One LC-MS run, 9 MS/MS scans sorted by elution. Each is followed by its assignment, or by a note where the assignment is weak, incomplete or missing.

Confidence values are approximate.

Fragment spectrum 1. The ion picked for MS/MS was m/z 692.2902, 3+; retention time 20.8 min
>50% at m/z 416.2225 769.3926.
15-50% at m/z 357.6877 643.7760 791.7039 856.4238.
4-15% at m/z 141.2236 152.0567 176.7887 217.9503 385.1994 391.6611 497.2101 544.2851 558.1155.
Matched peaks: 416.2225 is y4, 544.2851 is y5, 769.3926 is y7, 385.1994 is y7^2, 856.4238 is y8
Hits:
1) AQHNDS[Phospho]EQTQSPQQPGSR - 0.55
2) AQHNDSEQT[Phospho]QSPQQPGSR - 0.30
Observed mass: 2073.849 Da

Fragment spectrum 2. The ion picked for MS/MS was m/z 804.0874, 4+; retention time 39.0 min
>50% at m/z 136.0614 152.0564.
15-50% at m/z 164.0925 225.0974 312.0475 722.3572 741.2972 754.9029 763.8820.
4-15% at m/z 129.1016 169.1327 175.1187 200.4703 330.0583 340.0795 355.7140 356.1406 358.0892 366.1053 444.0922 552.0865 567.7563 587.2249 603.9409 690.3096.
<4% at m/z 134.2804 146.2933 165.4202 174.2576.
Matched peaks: 690.3096 is y6, 567.7563 is y11^2, 722.3572 is y14^2, 225.0974 is b2, 356.1406 is b3, 587.2249 is b6, 741.2972 is b8, 129.1016 is y1-H2O, 763.8820 is y15-H3PO4^2, 366.1053 is internal-PST[Phospho]
Hits:
1) SHMSGSPGPGGS[Phospho]NTAPST[Phospho]PVIGGSDKPGMEEK - 0.30
2) SHMSGSPGPGGSNT[Phospho]APST[Phospho]PVIGGSDKPGMEEK - 0.25
3) SHMSGSPGPGGSNTAPS[Phospho]T[Phospho]PVIGGSDKPGMEEK - 0.20
4) SHMSGSPGPGGS[Phospho]NTAPS[Phospho]TPVIGGSDKPGMEEK - 0.05
Observed mass: 3212.320 Da

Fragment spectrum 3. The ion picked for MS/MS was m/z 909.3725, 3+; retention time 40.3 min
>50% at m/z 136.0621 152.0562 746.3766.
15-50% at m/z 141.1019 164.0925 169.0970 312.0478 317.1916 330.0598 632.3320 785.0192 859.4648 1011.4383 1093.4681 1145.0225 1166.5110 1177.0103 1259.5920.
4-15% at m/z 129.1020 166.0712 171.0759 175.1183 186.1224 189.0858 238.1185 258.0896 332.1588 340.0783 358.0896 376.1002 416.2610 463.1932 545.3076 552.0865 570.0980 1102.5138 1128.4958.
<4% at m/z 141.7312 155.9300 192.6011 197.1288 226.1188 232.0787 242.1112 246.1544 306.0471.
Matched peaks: 175.1183 is y1, 246.1544 is y2, 317.1916 is y3, 416.2610 is y4, 545.3076 is y5, 632.3320 is y6, 746.3766 is y7, 859.4648 is y8, 1259.5920 is y12-H2O, 1011.4383 is y19-H2O^2, 1093.4681 is y20-NH3^2, 1128.4958 is y21-H2O^2, 1177.0103 is y22-H2O^2, 258.0896 is b3-H3PO4, 332.1588 is internal-PAY
Hits:
1) GS[Phospho]MPAYSGNNM[Oxidation]DKSDSELNSEVAAR - 0.65
2) GSM[Oxidation]PAYSGNNMDKSDS[Phospho]ELNSEVAAR - 0.10
3) GSM[Oxidation]PAYSGNNMDKS[Phospho]DSELNSEVAAR - 0.10
Observed mass: 2725.096 Da

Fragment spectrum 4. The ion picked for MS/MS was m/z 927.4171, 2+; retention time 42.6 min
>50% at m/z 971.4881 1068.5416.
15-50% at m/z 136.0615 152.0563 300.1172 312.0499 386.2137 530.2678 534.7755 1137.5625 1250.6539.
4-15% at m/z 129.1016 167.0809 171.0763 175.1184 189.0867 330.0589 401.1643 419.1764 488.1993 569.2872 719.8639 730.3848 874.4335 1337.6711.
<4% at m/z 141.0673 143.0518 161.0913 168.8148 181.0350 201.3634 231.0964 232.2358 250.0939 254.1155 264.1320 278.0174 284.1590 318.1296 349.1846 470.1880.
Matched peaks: 175.1184 is y1, 386.2137 is y3, 530.2678 is y5, 730.3848 is y7, 874.4335 is y9, 971.4881 is y10, 1068.5416 is y11, 534.7755 is y11^2, 189.0867 is b2, 318.1296 is b3, 419.1764 is b4, 1137.5625 is y12-H3PO4, 569.2872 is y12-H3PO4^2, 1250.6539 is y13-H3PO4, 1337.6711 is y14-H3PO4, 719.8639 is y15-H3PO4^2, 171.0763 is b2-H2O, 300.1172 is b3-H2O, 401.1643 is b4-H2O, 488.1993 is b5-H2O, 161.0913 is a2, 231.0964 is internal-ET
Hits:
1) TSETSIS[Phospho]PPGSSIGSPNR - 0.99
Calculated mass: 1852.8204 Da
Intensity explained: 73%
Bond coverage: 10 of 17
Observed mass: 1852.820 Da
Stretches of unproven order: T1-S2, S5-S7, G10-S11, S12-I13, G14-S15, P16-N17

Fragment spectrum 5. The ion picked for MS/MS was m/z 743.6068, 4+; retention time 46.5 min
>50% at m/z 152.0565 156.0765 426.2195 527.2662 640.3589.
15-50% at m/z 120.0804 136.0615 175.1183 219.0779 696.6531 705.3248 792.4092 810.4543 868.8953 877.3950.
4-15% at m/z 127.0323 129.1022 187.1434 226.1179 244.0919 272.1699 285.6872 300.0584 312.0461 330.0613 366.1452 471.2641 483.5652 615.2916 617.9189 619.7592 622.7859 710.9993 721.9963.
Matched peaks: 175.1183 is y1, 426.2195 is y4, 527.2662 is y5, 810.4543 is y8, 615.2916 is b10^2, 877.3950 is b16-H2O^2, 226.1179 is internal-PQ, 244.0919 is internal-NE, 120.0804 is Imm-F
Hits:
1) DTTLIRHS[Phospho]PQPSPSSSFNEGLLTGGHR - 0.20
2) DT[Phospho]TLIRHSPQPSPSSSFNEGLLTGGHR - 0.15
3) DTTLIRHSPQPS[Phospho]PSSSFNEGLLTGGHR - 0.10
4) DTT[Phospho]LIRHSPQPSPSSSFNEGLLTGGHR - 0.05
Observed mass: 2970.398 Da

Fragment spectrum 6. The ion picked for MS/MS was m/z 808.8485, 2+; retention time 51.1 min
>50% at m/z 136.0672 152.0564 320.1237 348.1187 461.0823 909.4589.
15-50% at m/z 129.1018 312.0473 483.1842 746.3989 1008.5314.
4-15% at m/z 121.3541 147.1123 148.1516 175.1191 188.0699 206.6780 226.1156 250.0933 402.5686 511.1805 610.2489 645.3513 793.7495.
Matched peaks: 147.1123 is y1, 645.3513 is y5, 746.3989 is y6, 909.4589 is y7, 1008.5314 is y8, 129.1018 is y1-H2O, 348.1187 is b3-H3PO4, 511.1805 is b4-H3PO4, 610.2489 is b5-H3PO4
Hits:
1) DS[Phospho]YYVYTQQELK - 0.99
Calculated mass: 1615.6807 Da
Intensity explained: 39%
Bond coverage: 5 of 11
Observed mass: 1615.682 Da
Stretches of unproven order: D1-Y4, Q8-L11

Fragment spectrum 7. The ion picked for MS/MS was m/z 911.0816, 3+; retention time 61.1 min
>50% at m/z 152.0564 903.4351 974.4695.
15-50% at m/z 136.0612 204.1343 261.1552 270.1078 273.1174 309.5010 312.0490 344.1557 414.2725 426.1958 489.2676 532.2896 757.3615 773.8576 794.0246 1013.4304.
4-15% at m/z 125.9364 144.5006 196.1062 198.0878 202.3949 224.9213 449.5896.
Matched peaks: 261.1552 is y2, 489.2676 is y4, 903.4351 is y8, 974.4695 is y9, 273.1174 is b3, 344.1557 is b4, 270.1078 is internal-PDG
Hits:
1) TGNAYLTAELST[Phospho]PDGSVADGEILDNK - 0.30
2) TGNAYLTAELS[Phospho]TPDGSVADGEILDNK - 0.10
3) TGNAYLTAELSTPDGS[Phospho]VADGEILDNK - 0.05
4) TGNAYLT[Phospho]AELSTPDGSVADGEILDNK - 0.05
Observed mass: 2730.223 Da

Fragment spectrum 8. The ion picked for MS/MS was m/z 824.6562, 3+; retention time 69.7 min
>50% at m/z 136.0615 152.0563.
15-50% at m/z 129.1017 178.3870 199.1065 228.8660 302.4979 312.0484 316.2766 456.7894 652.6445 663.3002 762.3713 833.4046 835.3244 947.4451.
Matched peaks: 663.3002 is y5, 762.3713 is y6, 833.4046 is y7, 947.4451 is y8, 199.1065 is b2
Hits:
1) TPS[Phospho]ADLFHYDS[Phospho]MNAVNWGMR - 0.35
2) TPSADLFHY[Phospho]DS[Phospho]MNAVNWGMR - 0.20
3) TPS[Phospho]ADLFHY[Phospho]DSMNAVNWGMR - 0.20
4) T[Phospho]PSADLFHYDS[Phospho]MNAVNWGMR - 0.05
Observed mass: 2470.947 Da

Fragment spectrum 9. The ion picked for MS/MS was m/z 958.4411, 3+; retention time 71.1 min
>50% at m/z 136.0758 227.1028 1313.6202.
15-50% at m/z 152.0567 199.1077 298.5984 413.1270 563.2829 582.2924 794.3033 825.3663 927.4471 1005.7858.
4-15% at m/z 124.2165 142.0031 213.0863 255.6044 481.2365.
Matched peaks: 481.2365 is y4, 582.2924 is y5, 1313.6202 is y11, 563.2829 is b5, 199.1077 is internal-PE-CO, 213.0863 is internal-PD, 227.1028 is internal-PE, 136.0758 is Imm-Y
Hits:
1) QLAYSTVGT[Phospho]PDYIAPEVFMQTGYNK - 0.30
2) QLAYSTVGTPDY[Phospho]IAPEVFMQTGYNK - 0.15
3) QLAY[Phospho]STVGTPDYIAPEVFMQTGYNK - 0.05
4) QLAYST[Phospho]VGTPDYIAPEVFMQTGYNK - 0.05
Observed mass: 2872.301 Da

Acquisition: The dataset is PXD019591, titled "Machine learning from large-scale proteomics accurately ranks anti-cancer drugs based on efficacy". The material is from Homo sapiens. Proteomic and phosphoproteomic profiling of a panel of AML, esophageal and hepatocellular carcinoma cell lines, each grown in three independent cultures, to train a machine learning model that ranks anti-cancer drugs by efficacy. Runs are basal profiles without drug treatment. Urea lysis, trypsin digestion, Oasis HLB desalting, TiO2 phosphopeptide enrichment; LC-MS/MS on Dionex UltiMate 3000 with Q Exactive Plus, 60 min gradient, data-dependent HCD acquisition. The sample: material: cancer cell line. Protease: trypsin. The instrument was Q Exactive Plus.